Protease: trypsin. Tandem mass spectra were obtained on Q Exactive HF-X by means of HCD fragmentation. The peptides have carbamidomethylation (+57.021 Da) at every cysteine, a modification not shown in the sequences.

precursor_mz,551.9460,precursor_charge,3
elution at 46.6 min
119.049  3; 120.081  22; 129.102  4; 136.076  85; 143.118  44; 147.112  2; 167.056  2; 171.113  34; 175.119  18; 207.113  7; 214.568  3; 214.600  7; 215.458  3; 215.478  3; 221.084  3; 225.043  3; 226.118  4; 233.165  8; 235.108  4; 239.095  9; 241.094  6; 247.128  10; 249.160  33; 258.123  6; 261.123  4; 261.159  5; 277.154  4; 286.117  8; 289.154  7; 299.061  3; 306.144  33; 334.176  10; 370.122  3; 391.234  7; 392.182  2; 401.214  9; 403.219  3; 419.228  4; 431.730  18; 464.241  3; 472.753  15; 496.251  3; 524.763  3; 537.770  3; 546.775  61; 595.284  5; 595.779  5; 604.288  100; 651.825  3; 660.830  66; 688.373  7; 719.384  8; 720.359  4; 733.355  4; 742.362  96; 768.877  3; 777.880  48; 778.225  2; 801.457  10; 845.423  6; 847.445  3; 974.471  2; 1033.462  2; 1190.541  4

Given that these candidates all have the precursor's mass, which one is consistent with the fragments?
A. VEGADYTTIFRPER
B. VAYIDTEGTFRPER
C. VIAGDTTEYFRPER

It is B, VAYIDTEGTFRPER.

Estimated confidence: 0.99
Assigned peaks: 120.081 -> immonium F, 136.076 -> immonium Y, 143.118 -> a2, 171.113 -> b2, 175.119 -> y1, 207.113 -> int(AY-CO), 235.108 -> int(AY), 249.160 -> int(YI-CO), 277.154 -> int(YI), 306.144 -> int(GTF), 334.176 -> b3, 392.182 -> int(YID), 401.214 -> y3, 403.219 -> y6^2, 431.730 -> y7^2, 496.251 -> y8^2, 537.770 -> y9-H2O^2, 546.775 -> y9^2, 595.284 -> y10-H2O^2, 595.779 -> y10-NH3^2, 604.288 -> y10^2, 651.825 -> y11-H2O^2, 660.830 -> y11^2, 733.355 -> y12-H2O^2, 742.362 -> y12^2, 768.877 -> y13-H2O^2, 777.880 -> y13^2, 845.423 -> y7-NH3, 974.471 -> y8-NH3, 1190.541 -> y10-NH3